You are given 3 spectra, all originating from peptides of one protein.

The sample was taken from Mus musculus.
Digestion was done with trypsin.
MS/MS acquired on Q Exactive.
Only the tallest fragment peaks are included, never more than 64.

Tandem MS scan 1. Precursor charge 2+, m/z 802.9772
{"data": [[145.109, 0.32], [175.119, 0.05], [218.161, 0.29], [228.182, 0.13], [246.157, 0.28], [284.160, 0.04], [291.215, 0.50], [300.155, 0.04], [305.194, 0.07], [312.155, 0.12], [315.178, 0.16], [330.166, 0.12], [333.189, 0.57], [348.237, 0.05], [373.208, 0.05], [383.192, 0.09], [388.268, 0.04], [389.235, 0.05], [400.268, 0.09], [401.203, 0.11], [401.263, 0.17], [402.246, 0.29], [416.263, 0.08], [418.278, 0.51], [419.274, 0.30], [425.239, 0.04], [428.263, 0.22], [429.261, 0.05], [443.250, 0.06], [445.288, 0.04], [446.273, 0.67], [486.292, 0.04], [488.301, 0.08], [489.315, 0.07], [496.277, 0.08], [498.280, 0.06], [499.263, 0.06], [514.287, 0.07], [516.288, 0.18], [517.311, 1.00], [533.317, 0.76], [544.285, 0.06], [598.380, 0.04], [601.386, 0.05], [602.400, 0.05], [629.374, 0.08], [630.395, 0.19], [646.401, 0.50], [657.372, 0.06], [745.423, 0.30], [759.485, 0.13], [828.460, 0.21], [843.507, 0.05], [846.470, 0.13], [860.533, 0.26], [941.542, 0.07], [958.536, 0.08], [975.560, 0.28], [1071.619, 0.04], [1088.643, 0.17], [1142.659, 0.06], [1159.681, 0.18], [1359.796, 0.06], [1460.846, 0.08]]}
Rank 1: (+144.10)-TSIAIDTIINQK(+144.10)
Confidence in the match: 99%
What each peak is:
145.109,whole tag
218.161,a(1)+
246.157,b(1)+
291.215,y(1)+
300.155,int. AID
305.194,a(2)+
312.155,int. IDT-H2O
315.178,b(2)-H2O+
330.166,int. IDT
333.189,b(2)+
401.203,int. AIDT
401.263,y(2)-H2O+
402.246,y(2)-NH3+
418.278,a(3)+
419.274,y(2)+
428.263,b(3)-H2O+
443.250,int. IDTI
446.273,b(3)+
489.315,a(4)+
516.288,y(3)-NH3+
517.311,b(4)+
533.317,y(3)+
602.400,a(5)+
629.374,y(4)-NH3+
630.395,b(5)+
646.401,y(4)+
745.423,b(6)+
759.485,y(5)+
828.460,b(7)-H2O+
843.507,y(6)-NH3+
846.470,b(7)+
860.533,y(6)+
941.542,b(8)-H2O+
958.536,y(7)-NH3+
975.560,y(7)+
1071.619,y(8)-NH3+
1088.643,y(8)+
1142.659,y(9)-NH3+
1159.681,y(9)+
1359.796,y(11)+

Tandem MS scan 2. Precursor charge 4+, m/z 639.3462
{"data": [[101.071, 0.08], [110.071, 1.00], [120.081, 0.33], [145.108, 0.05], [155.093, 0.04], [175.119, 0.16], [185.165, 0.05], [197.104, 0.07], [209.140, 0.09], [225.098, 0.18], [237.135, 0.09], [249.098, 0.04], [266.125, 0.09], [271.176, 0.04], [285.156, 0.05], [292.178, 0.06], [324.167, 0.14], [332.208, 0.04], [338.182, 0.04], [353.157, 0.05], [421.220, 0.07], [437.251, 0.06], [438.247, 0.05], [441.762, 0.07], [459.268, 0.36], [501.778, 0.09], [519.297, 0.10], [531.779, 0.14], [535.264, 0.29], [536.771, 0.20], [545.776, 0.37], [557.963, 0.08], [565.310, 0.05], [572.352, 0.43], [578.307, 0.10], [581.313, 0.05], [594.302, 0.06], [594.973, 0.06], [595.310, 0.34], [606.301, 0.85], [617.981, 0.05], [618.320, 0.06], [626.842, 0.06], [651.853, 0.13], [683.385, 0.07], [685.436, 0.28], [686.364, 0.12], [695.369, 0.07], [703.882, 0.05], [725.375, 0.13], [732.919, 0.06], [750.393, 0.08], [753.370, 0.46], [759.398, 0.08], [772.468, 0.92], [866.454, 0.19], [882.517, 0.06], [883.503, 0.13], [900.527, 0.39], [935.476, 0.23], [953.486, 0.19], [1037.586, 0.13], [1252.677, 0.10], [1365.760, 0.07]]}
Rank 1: (+144.10)-FENAFLSHVISQHQSLLGNIR
Confidence in the match: 99%
What each peak is:
101.071,immonium Q
110.071,immonium H
120.081,immonium F
145.108,whole tag
175.119,y(1)+
197.104,int. SH-CO
209.140,int. HV-CO
225.098,int. SH
237.135,int. HV
266.125,int. QH
271.176,y(2)-NH3+
285.156,int. LGN
292.178,b(1)+
324.167,int. SHV
338.182,int. LSH
353.157,int. SQH
421.220,b(2)+
437.251,int. LSHV
441.762,y(8)-H2O++
459.268,y(4)+
519.297,y(9)++
535.264,b(3)+
536.771,b(8)-H2O++
545.776,b(8)++
572.352,y(5)+
578.307,a(4)+
594.973,b(14)+++
595.310,b(9)++
606.301,b(4)+
626.842,y(11)++
651.853,b(10)++
683.385,y(12)++
685.436,y(6)+
686.364,b(11)-H2O++
695.369,b(11)++
725.375,a(5)+
732.919,y(13)++
750.393,b(12)-H2O++
753.370,b(5)+
759.398,b(12)++
772.468,y(7)+
866.454,b(6)+
882.517,y(8)-H2O+
883.503,y(8)-NH3+
900.527,y(8)+
935.476,b(15)++
953.486,b(7)+
1037.586,y(9)+
1252.677,y(11)+
1365.760,y(12)+

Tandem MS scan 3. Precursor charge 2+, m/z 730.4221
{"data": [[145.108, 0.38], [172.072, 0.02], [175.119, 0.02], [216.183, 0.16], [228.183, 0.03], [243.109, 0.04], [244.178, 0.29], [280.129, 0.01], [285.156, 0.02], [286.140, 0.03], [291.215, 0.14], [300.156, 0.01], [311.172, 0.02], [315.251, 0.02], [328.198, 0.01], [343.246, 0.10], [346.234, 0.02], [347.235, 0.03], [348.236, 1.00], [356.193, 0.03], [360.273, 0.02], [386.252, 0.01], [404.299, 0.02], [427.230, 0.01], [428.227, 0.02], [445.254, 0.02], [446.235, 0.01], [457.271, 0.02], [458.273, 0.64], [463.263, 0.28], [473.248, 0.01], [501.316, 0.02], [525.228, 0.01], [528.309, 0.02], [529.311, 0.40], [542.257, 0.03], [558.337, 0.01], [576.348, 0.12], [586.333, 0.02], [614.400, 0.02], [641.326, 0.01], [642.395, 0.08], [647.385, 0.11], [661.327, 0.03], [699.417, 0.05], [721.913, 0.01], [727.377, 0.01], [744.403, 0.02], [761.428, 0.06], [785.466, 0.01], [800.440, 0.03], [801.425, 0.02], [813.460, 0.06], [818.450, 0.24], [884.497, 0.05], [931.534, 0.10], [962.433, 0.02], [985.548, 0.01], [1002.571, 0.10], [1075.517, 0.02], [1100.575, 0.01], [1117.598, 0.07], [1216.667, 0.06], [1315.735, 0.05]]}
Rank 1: (+144.10)-VVDALGNAIDGK(+144.10)
Confidence in the match: 99%
What each peak is:
145.108,whole tag
172.072,int. GN
216.183,a(1)+
243.109,int. GNA
244.178,b(1)+
285.156,int. LGN
286.140,int. VDA
291.215,y(1)+
300.156,int. DAL
315.251,a(2)+
343.246,b(2)+
348.236,y(2)+
356.193,int. ALGN
445.254,y(3)-H2O+
446.235,y(3)-NH3+
458.273,b(3)+
463.263,y(3)+
501.316,a(4)+
529.311,b(4)+
558.337,y(4)-H2O+
576.348,y(4)+
614.400,a(5)+
642.395,b(5)+
647.385,y(5)+
699.417,b(6)+
721.913,p-NH3++
744.403,y(6)-NH3+
761.428,y(6)+
785.466,a(7)+
800.440,y(7)-H2O+
801.425,y(7)-NH3+
813.460,b(7)+
818.450,y(7)+
884.497,b(8)+
931.534,y(8)+
985.548,y(9)-NH3+
1002.571,y(9)+
1100.575,y(10)-NH3+
1117.598,y(10)+
1216.667,y(11)+

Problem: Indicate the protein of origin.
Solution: ATP synthase F(1) complex subunit alpha, mitochondrial (Atp5f1a, Q03265).

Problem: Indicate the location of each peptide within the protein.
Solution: VVDALGNAIDGK (150-161), TSIAIDTIINQK (219-230), FENAFLSHVISQHQSLLGNIR (507-527).

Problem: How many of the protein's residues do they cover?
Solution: The sequence coverage is 45 of 553 residues, equal to 8%.